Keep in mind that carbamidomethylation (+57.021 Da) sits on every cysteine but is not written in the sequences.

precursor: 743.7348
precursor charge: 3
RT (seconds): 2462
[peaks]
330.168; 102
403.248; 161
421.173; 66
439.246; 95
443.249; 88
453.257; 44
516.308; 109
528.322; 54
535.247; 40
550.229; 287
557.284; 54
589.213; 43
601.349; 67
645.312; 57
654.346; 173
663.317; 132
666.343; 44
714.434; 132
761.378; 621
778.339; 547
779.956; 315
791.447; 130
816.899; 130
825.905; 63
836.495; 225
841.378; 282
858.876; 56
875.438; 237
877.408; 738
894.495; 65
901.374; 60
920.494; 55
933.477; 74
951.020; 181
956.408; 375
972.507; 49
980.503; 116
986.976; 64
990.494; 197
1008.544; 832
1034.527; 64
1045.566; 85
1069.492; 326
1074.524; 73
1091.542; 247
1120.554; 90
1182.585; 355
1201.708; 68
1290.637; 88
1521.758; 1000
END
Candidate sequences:
1. GLVPIVEPEILLDGEHDIDR (confidence 0.90)
Molecular formula: C99H161N25O33 | Error: +6.1 ppm | Backbone bonds with an ion: 8 of 19 | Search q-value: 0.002 | Measured neutral mass: 2228.183 Da | Cleavage: one end was not made by the enzyme | Residues the ladder does not order: G1-V3, P4-I5, P8-I10, G14-R20
Peak labels: 535.247 is y9++; 761.378 is y13++; 816.899 is y14-H2O++; 825.905 is y14++; 841.378 is y7; 875.438 is y15++; 956.408 is y8; 980.503 is y17++; 1069.492 is y9; 1182.585 is y10; 1521.758 is y13

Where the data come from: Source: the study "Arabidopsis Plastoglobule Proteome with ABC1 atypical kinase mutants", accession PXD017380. The sample analysed here came from Arabidopsis thaliana. The sample: strain: Col-0; time: 2.5 weeks growth; medium: soil, 16 hour photoperiod. Proteolysis: trypsin. Instrument of acquisition: Q Exactive.